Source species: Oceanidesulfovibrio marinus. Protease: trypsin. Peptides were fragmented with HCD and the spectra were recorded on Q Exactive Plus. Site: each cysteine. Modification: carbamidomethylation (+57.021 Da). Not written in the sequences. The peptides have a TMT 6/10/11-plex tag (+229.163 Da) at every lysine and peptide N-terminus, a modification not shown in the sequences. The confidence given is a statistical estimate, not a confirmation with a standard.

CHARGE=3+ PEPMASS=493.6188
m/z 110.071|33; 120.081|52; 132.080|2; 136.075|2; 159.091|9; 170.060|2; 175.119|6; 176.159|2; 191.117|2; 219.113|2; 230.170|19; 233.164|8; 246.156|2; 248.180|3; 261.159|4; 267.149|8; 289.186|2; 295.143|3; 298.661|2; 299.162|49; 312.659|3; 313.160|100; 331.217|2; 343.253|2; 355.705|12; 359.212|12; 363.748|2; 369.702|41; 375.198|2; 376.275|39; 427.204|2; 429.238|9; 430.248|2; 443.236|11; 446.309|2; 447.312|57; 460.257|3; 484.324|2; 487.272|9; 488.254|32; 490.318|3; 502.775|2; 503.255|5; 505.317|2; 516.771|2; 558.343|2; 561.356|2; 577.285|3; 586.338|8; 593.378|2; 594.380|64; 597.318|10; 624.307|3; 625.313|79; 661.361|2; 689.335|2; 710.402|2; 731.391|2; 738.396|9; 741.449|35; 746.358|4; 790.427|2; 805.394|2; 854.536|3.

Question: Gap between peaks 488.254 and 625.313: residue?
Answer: For a gap of 137.059, the match is histidine (H), with residue mass 137.059.

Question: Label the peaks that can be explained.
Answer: 376.275: y1 +K, 447.312: y2 +A, 594.380: y3 +F, 741.449: y4 +F, 854.536: y5 +L, 359.212: b1 +E, 488.254: b2 +E, 625.313: b3 +H, 313.160: b3++, 738.396: b4 +L, 369.702: b4++, 443.236: b5++ +F, 516.771: b6++ +F, 331.217: a1, 460.257: a2, 597.318: a3, 710.402: a4, 191.117: internal FA-CO, 219.113: internal FA, 233.164: internal LF-CO, 261.159: internal LF, 267.149: internal FF-CO, 295.143: internal FF, 110.071: immonium H, 120.081: immonium F, 230.170: intact tag

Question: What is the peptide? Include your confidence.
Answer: EEHLFFAK (prob. 99%)

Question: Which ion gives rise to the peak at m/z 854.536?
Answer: The peak at m/z 854.536 belongs to y5, i.e. the last 5 residues (LFFAK), charge 1+.

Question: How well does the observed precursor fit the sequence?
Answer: We calculate m/z 493.6184, so the error is +0.7 ppm.